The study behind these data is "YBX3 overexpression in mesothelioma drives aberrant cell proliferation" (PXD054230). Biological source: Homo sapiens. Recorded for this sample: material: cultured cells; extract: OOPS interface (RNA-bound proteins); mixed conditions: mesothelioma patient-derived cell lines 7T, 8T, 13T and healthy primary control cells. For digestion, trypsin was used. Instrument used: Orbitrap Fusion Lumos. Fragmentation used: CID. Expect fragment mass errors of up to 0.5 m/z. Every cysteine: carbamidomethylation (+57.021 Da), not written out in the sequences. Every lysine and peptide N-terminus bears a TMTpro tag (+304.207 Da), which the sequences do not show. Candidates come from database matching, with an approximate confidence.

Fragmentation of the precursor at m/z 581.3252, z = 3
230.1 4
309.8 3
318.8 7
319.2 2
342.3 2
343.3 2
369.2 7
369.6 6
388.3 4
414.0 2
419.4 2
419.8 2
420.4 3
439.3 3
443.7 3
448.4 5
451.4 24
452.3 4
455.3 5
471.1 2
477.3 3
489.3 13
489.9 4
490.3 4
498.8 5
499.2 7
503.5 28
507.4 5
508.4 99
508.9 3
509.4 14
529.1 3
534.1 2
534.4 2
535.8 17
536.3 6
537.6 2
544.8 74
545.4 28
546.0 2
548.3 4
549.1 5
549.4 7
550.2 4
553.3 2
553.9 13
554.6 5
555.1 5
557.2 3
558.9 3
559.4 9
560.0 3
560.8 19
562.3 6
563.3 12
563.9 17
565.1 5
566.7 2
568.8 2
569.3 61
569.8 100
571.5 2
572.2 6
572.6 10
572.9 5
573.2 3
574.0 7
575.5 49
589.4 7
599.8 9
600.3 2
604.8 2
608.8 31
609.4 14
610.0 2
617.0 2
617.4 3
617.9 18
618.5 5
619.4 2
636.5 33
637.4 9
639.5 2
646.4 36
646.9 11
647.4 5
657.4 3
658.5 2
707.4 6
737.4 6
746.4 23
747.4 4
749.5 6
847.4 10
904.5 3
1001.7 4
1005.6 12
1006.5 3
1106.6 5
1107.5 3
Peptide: GN(deam)TPATGTTQGK - 95%
Modified residues: deamidation on N2
Error: +2.0 ppm
Matched intensity: 47%
Cleavages seen: 9 of 11
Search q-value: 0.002
Protein: Ribosome-binding protein 1 (RRBP1, Q9P2E9)
Residues: 189-200
Neutral mass: 1740.954 Da
Residues the ladder does not order: G1-N2, T3-P4
Peak identities:
451.4 → y1 +K
508.4 → y2 +G
636.5 → y3 +Q
737.4 → y4 +T
448.4 → y6++ +GT
498.8 → y7++ +T
534.4 → y8++ +A
477.3 → b2 +GN(deam)
746.4 → b5 +TPA
847.4 → b6 +T
904.5 → b7 +G
1005.6 → b8 +T
503.5 → b8++
1106.6 → b9 +T
553.9 → b9++
617.9 → b10++ +Q
646.4 → b11++ +G
657.4 → b4-H2O
544.8 → b9-H2O++
608.8 → b10-H2O++
575.5 → precursor-H2O+++
452.3 → y1 M+1
637.4 → y3 M+1
747.4 → b5 M+1
1006.5 → b8 M+1
1107.5 → b9 M+1